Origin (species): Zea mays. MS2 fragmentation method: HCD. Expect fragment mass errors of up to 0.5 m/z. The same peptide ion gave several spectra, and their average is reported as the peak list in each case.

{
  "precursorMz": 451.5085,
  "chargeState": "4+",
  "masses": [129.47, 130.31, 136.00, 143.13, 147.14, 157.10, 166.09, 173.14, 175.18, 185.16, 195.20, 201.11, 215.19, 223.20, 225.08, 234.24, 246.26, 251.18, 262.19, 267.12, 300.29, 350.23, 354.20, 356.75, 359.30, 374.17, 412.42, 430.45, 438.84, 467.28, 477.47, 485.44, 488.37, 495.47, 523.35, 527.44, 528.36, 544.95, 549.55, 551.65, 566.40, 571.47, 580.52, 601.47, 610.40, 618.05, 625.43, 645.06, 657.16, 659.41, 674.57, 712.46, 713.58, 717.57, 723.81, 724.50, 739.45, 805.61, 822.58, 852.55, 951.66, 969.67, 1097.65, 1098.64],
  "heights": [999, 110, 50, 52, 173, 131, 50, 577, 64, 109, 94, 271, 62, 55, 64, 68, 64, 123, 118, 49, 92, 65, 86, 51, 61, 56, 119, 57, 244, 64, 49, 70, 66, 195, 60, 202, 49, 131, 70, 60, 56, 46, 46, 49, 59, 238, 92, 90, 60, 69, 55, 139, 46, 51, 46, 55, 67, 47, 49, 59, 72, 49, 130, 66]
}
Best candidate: GVSLVLHGASGLSHELVK - almost certain
Elemental formula: C80H135N23O24
Calculated monoisotopic mass: 1802.0050 Da
Share of listed intensity explained: 25%
Stretches of unproven order: G1-V2, S3-V5, G8-A9, S10-L12
Ion assignments: 618.05 (y12++); 147.14 (y1); 712.46 (y6); 157.10 (b2); 1097.65 (y11); 412.42 (y12+++); 625.43 (y5); 354.20 (b7++); 549.55 (y11++); 485.44 (y9++); 488.37 (y4); 1098.64 (y11 M+1); 246.26 (y2); 359.30 (y3); 674.57 (y13++); 356.75 (y6++); 969.67 (y9); 713.58 (y6 M+1)